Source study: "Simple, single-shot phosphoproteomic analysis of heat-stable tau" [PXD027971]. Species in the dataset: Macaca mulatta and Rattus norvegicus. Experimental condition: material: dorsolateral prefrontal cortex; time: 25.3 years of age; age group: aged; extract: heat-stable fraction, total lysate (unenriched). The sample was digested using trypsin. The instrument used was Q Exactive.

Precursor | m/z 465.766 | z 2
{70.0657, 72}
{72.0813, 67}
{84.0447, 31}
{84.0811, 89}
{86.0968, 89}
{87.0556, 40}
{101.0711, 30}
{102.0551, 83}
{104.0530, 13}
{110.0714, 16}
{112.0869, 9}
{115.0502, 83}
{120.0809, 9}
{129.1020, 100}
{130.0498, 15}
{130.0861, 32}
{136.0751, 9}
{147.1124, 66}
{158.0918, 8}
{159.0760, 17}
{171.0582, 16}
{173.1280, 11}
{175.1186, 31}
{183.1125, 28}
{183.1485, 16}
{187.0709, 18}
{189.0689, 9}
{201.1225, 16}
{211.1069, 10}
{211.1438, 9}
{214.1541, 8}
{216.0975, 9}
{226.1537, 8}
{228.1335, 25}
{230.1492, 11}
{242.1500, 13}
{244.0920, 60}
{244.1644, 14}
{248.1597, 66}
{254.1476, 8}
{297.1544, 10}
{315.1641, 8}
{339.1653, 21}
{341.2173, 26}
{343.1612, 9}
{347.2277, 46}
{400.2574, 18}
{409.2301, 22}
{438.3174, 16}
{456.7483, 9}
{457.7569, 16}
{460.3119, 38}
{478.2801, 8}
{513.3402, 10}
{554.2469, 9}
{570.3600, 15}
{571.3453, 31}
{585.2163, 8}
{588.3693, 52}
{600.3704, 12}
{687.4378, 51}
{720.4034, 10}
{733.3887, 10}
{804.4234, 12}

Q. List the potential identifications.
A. GGQ[+0.9840]VQIVTK
Estimated probability: 0.99

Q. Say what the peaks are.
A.
147.1124: y1
248.1597: y2
347.2277: y3
460.3119: y4
588.3693: y5
687.4378: y6
115.0502: b2
244.0920: b3
343.1612: b4
129.1020: y1-H2O
130.0861: y1-NH3
230.1492: y2-H2O
570.3600: y5-H2O
571.3453: y5-NH3
87.0556: a2
216.0975: a3
315.1641: a4
159.0760: GQ[+0.9840]-CO internal
173.1280: VT-CO internal
183.1125: VT-H2O internal
187.0709: GQ[+0.9840] internal
201.1225: VT internal
214.1541: QI-CO internal
228.1335: VQ internal
242.1500: QI internal
341.2173: VQI internal
72.0813: immonium V
84.0447: immonium Q-NH3
84.0811: immonium K-NH3
86.0968: immonium L/I
101.0711: immonium Q

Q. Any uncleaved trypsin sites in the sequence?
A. No site was missed.

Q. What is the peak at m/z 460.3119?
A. The ion observed at m/z 460.3119 is y4. It represents the last 4 residues (IVTK), charge 1+.

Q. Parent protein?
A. Microtubule-associated protein (MAP2, F6Y384, Macaca mulatta), residues 1689 to 1697 (not unique: other genes encoding it, 2).